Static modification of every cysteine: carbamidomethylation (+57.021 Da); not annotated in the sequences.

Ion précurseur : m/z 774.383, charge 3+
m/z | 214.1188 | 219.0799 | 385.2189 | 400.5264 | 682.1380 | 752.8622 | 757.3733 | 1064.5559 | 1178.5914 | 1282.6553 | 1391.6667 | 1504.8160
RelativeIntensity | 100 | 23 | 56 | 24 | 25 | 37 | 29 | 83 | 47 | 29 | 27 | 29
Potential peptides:
- GGVLAM(+15.99)ANSGPATNGSQFFITHK: 0.60
Measured neutral mass: 2320.127 Da
Explained peaks: y3 at 385.2189, y9 at 1064.5559, y10 at 1178.5914, b3 at 214.1188, internal AM(+15.99) at 219.0799

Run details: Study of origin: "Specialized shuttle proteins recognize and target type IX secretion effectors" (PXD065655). Organism of origin: Flavobacterium johnsoniae. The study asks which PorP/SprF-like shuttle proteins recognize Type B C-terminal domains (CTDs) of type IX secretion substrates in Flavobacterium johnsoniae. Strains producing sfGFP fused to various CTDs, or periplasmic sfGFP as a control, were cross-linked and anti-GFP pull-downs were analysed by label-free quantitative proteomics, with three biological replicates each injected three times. Experimental condition: strain: CJ1827 (streptomycin-resistant derivative of ATCC 17061); material: cell lysate; medium: Casitone Yeast Extract (CYE); extract: anti-GFP co-immunoprecipitation after DSSO cross-linking. Digested with trypsin. Note that the instrument was Q Exactive Plus. Peaks come from MaxQuant's processed lists, in which most multiply charged fragments are given as 1+.